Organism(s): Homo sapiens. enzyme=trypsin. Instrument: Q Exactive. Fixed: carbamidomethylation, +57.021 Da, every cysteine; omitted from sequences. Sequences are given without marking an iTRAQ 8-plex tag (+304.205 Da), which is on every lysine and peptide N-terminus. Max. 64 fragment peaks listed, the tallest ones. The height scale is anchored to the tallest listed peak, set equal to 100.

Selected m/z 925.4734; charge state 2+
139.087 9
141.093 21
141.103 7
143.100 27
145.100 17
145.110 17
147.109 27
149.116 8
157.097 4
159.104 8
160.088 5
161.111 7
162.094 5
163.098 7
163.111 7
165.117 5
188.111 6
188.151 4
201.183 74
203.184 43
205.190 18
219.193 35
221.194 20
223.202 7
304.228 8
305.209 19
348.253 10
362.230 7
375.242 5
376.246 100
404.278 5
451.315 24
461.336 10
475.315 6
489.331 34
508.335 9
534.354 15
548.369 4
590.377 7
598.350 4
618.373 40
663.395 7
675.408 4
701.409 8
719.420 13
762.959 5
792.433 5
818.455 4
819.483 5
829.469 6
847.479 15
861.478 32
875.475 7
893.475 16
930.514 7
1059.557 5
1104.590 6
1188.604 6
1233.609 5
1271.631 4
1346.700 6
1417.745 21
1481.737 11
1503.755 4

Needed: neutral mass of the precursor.
Mass (neutral) 1848.932 Da, computed as (m/z − 1.00728) × 2.

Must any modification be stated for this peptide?
Yes (oxidation on M6 and oxidation on M9).

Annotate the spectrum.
{"451.315": "y1 +K", "598.350": "y2 +M(ox)", "376.246": "b1 +A", "489.331": "b2 +L", "618.373": "b3 +E", "719.420": "b4 +T", "847.479": "b5 +Q", "534.354": "y2-CH4SO", "663.395": "y3-CH4SO", "792.433": "y4-CH4SO", "701.409": "b4-H2O", "829.469": "b5-H2O", "930.514": "b6-CH4SO", "1059.557": "b7-CH4SO", "1188.604": "b8-CH4SO", "348.253": "a1", "461.336": "a2", "590.377": "a3", "819.483": "a5", "893.475": "precursor-CH4SO++", "305.209": "cleaved tag"}

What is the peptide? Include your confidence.
ALETQM(ox)EEM(ox)K, 99%

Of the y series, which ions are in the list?
y1 and y2.